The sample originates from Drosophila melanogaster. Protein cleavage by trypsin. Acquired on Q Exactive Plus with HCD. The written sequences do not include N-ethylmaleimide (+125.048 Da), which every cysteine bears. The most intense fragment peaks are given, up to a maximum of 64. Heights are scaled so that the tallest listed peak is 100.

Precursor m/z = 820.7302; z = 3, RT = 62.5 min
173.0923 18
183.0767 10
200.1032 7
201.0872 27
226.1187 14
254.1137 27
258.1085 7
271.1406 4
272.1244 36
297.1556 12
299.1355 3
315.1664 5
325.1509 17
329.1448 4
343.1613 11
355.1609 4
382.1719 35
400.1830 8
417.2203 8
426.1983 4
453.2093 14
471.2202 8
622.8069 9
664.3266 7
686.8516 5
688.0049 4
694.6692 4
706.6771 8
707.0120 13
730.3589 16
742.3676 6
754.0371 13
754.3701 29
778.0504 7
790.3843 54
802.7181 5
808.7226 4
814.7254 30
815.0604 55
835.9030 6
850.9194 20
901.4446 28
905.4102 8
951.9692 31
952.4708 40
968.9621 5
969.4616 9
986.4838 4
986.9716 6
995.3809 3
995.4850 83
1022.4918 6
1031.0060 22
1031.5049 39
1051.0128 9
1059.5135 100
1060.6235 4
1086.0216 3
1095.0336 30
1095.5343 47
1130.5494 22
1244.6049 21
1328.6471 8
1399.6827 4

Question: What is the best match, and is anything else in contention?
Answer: EAAAGASTTAEQKPNKDPFEGQGR (firm)

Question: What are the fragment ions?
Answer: {"173.0923": "a2", "183.0767": "b2-18", "200.1032": "internal AAG", "201.0872": "b2", "254.1137": "b3-18", "258.1085": "internal EQ", "271.1406": "internal AAAG", "272.1244": "b3", "315.1664": "a4", "325.1509": "b4-18", "329.1448": "internal AEQ", "343.1613": "b4", "382.1719": "b5-18", "400.1830": "b5", "417.2203": "y4", "453.2093": "y8(2+)", "471.2202": "b6", "622.8069": "y11(2+)", "686.8516": "y12(2+)", "730.3589": "y21(3+)", "742.3676": "y13-17(2+)", "754.0371": "y22(3+)", "754.3701": "y22(3+)+i", "790.3843": "y7", "814.7254": "prec-18(3+)", "815.0604": "prec-17(3+)", "835.9030": "b17(2+)", "850.9194": "y15(2+)", "901.4446": "y16(2+)", "905.4102": "y8", "951.9692": "y17(2+)", "952.4708": "y17(2+)+i", "986.4838": "y18-18(2+)", "986.9716": "y18-17(2+)", "995.4850": "y18(2+)", "1022.4918": "b20(2+)", "1031.0060": "y19(2+)", "1031.5049": "y19(2+)+i", "1059.5135": "y20(2+)", "1086.0216": "y21-18(2+)", "1095.0336": "y21(2+)", "1095.5343": "y21(2+)+i", "1130.5494": "y22(2+)", "1244.6049": "y11"}